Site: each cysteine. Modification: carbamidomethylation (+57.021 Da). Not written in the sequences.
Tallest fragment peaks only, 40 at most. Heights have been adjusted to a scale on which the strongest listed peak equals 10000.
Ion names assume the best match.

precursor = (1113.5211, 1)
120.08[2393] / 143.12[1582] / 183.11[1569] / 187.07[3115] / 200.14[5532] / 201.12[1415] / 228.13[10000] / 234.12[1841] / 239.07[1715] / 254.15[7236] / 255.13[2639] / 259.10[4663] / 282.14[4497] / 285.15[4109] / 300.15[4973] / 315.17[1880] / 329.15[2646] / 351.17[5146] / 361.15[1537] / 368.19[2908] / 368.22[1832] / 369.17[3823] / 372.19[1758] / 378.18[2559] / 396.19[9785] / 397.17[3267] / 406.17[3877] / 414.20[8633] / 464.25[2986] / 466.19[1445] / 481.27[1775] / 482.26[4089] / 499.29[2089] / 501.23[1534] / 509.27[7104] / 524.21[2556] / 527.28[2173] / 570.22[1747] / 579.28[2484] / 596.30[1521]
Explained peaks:
- 120.08: immonium F
- 187.07: b2
- 259.10: internal SGN
- 285.15: internal GIN
- 300.15: b3
- 315.17: internal NIS
- 329.15: y2
- 372.19: internal NISG
- 406.17: internal SGNF
- 414.20: b4
- 499.29: a5
- 509.27: b5-H2O
- 527.28: b5
- 570.22: y5-NH3
- 596.30: b6-H2O
Proposed peptide: EGINISGNFY (0.99)
PTMs: none | Molecular formula: C50H72N12O17 | Mass error: -0.0 ppm | Bond coverage: 5 of 9 | Residues the ladder does not order: E1-G2, S6-N8, F9-Y10

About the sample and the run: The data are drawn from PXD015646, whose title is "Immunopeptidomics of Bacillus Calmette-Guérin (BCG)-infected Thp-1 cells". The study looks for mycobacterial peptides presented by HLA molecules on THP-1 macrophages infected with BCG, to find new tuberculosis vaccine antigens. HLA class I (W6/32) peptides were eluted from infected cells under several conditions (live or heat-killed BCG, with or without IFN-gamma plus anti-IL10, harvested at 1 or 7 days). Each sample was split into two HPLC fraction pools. Sample conditions: organism: Homo sapiens infected with Mycobacterium bovis BCG; strain: THP-1; material: macrophage-like cells (PMA-differentiated); treatment: infection with BCG-GFP; extract: HLA class I-bound peptides (W6/32 immunoprecipitation); fraction: pooled even HPLC fractions. The peptides were measured without protease digestion. Data were collected on Orbitrap Fusion Lumos.